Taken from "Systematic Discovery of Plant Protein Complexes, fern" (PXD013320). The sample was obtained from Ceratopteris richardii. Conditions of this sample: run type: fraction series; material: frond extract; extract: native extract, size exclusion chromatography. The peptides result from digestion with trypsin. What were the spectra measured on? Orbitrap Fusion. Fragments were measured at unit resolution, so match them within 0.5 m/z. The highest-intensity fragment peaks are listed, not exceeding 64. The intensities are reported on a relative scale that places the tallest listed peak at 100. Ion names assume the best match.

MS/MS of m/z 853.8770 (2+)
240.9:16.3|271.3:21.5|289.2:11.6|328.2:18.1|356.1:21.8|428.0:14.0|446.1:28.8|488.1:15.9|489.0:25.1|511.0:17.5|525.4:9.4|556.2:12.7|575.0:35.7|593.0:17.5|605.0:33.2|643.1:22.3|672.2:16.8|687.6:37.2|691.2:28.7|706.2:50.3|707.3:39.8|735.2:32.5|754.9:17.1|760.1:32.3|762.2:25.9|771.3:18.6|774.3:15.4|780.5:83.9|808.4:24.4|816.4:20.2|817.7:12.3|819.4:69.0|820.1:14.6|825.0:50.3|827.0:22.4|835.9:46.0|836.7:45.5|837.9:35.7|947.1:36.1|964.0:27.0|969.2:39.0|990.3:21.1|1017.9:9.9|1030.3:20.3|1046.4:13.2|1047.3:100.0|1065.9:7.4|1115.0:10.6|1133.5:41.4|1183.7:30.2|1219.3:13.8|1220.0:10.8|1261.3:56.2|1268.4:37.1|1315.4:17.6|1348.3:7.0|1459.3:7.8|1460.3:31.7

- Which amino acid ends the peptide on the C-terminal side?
  Arginine, written R.

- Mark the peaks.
  428.0	b4-H2O
446.1	b4
488.1	y4
556.2	b6-H2O
575.0	y5
643.1	b7-H2O
760.1	b8
819.4	y7
947.1	y8
1046.4	y9
1133.5	y10
1219.3	b12
1261.3	y12
1459.3	y14-NH3

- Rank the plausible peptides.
  1) TENTGASVQEDSPTDR, 99%